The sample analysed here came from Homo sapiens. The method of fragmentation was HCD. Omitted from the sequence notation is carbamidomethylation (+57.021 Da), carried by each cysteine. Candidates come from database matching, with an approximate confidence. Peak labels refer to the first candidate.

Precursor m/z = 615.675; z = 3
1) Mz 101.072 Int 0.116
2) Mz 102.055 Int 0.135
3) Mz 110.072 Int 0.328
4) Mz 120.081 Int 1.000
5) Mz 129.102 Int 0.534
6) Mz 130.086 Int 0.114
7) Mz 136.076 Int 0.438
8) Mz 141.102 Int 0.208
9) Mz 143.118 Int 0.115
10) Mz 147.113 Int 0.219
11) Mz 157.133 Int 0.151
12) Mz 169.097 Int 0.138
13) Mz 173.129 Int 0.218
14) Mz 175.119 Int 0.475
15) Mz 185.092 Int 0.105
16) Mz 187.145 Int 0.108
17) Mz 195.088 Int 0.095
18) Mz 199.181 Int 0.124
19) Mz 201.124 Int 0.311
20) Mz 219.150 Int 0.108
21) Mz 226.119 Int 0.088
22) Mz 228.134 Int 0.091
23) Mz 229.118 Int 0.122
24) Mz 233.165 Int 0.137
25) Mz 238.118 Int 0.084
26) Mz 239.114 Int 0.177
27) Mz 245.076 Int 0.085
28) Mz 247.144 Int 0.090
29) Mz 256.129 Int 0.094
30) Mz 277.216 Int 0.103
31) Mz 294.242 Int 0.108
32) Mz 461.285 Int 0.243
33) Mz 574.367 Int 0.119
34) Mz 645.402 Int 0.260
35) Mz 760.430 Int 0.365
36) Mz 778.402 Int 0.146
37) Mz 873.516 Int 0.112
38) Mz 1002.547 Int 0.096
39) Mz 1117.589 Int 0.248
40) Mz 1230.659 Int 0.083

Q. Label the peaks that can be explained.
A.
y1 +R: 175.119
y4 +GTK: 461.285
y5 +I: 574.367
y6 +A: 645.402
y7 +D: 760.430
y8 +I: 873.516
y9 +E: 1002.547
y10 +D: 1117.589
y11 +I: 1230.659
b2 +AP: 169.097
b3 +S: 256.129
b3-H2O: 238.118
a2: 141.102
a3: 228.134
internal-SI-CO: 173.129
internal-PS: 185.092
internal-SI: 201.124
internal-VF-CO: 219.150
internal-ID: 229.118
internal-DE: 245.076
internal-VF: 247.144
imm(E): 102.055
imm(F): 120.081

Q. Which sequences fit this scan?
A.
* APSIVFIDEIDAIGTKR (confidence 0.99)

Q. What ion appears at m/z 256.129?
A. Ion: b3. m/z: 256.129. Corresponds to the first 3 residues (APS), charge 1+.

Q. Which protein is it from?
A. 26S proteasome regulatory subunit 4 (PSMC1, P62191), residues 278 to 294.